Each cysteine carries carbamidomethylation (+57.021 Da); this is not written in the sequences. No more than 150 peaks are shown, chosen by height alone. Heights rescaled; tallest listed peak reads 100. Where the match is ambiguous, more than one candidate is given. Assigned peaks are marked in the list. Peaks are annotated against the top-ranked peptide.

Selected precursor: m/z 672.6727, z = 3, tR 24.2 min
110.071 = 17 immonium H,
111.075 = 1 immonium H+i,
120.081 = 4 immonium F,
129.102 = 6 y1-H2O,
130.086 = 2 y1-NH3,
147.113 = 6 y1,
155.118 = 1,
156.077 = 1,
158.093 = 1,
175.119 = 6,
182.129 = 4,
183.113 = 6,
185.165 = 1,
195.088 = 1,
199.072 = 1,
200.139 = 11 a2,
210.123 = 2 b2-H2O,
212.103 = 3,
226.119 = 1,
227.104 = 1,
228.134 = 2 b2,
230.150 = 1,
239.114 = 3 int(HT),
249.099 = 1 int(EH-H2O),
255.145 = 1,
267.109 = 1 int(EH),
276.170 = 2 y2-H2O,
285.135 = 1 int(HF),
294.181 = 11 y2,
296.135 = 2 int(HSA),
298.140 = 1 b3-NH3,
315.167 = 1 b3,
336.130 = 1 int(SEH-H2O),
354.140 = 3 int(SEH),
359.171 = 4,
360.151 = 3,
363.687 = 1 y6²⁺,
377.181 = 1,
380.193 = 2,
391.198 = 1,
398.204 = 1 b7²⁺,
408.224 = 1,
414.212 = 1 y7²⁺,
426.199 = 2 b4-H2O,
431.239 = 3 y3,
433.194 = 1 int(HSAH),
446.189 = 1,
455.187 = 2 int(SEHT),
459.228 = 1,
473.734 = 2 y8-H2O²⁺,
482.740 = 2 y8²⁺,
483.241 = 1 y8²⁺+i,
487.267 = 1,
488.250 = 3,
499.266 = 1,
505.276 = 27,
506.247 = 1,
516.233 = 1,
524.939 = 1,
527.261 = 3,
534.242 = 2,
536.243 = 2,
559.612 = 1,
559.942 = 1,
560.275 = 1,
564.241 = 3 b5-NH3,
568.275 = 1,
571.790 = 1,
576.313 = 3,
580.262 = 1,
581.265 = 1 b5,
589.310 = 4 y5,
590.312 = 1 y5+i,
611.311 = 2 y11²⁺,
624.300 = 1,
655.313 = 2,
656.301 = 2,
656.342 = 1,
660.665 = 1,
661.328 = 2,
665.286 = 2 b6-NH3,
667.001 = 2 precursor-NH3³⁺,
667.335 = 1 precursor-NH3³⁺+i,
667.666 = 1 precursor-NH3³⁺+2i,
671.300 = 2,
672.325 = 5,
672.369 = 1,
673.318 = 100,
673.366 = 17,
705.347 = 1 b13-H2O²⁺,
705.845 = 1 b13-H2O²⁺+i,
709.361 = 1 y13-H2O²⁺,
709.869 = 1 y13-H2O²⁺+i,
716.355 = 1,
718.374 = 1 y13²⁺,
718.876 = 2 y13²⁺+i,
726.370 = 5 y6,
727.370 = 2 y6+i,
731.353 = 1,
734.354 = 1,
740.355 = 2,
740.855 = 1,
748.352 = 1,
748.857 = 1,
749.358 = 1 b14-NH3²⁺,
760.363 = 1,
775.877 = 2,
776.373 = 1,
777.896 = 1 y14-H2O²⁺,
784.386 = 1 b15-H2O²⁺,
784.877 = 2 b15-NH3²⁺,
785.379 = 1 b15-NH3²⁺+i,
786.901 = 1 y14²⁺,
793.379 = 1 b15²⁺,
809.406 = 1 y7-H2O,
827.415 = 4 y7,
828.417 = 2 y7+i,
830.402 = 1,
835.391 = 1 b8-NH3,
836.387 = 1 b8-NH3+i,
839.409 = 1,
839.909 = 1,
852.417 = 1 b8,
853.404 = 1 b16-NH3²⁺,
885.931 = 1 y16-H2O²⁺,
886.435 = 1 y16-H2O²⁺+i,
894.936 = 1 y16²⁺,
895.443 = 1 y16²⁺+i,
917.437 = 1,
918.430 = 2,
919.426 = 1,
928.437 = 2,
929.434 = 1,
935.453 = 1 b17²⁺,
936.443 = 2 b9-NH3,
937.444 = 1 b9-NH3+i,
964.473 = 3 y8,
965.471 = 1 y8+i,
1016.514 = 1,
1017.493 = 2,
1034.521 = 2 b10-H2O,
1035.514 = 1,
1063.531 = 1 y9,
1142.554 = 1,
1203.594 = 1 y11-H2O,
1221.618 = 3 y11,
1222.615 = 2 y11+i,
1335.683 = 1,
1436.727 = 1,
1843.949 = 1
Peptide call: QVSEHTLGTVHTHSAHFK (99%)
Molecular formula: C88H134N28O27
Calculated monoisotopic mass: 2014.9973 Da
Matched intensity: 39%
Bond coverage: 14 of 17
Protein match: Amine oxidase [copper-containing] 3 (AOC3, Q16853)
Location: 510-527
Neutral mass: 2014.996 Da

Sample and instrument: The sample comes from Homo sapiens. Sample details: clinical group: histologically normal; time: adult; material: urinary bladder; extract: basic reversed-phase peptide fractionation; method: basic reversed-phase fractionation, LTQ Orbitrap Elite; fraction: 09. Fragmented using HCD.